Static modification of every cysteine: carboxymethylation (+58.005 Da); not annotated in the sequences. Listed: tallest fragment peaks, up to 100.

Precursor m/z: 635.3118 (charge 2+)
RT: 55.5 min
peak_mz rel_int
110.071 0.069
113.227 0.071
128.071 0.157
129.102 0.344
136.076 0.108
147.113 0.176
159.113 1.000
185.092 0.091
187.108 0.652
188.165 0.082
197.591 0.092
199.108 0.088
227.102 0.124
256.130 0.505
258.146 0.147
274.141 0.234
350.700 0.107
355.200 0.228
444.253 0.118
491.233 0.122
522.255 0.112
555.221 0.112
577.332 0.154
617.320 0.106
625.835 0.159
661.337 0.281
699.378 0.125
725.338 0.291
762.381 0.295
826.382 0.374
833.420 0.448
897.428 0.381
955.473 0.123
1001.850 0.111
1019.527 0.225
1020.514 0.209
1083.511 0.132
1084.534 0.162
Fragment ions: 147.113 [y1 +K], 555.221 [y4 +NM(ox)M(ox)], 725.338 [y6 +GL], 826.382 [y7 +T], 897.428 [y8 +A], 1083.511 [y10 +SV], 187.108 [b2 +SV], 274.141 [b3 +S], 444.253 [b5 +VA], 129.102 [y1-18], 491.233 [y4-64], 661.337 [y6-64], 762.381 [y7-64], 833.420 [y8-64], 1019.527 [y10-64], 256.130 [b3-18], 355.200 [b4-18], 159.113 [a2], 258.146 [internal SVA]
Best match: SVSVATGLNM(ox)M(ox)K
Assignment confidence: 99%
Alternative assignments: none
Monoisotopic mass: 1268.6105 Da; Precursor mass error: -1.1 ppm; Intensity explained: 73%; Bonds covered: 7 of 11; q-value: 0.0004; Protein match: BAR/IMD domain-containing adapter protein 2-like 1 (BAIAP2L1, Q9UHR4); Protein's organism: Homo sapiens; Measured neutral mass: 1268.609 Da

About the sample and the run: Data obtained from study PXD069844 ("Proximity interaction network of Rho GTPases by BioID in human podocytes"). The origin of the sample is Homo sapiens. Experimental condition: material: immortalized podocytes, streptavidin pulldown; treatment: BioID bait Rac1; genotype: nucleotide-free mutant. Cleavage enzyme: trypsin. Spectra were acquired on Orbitrap Fusion.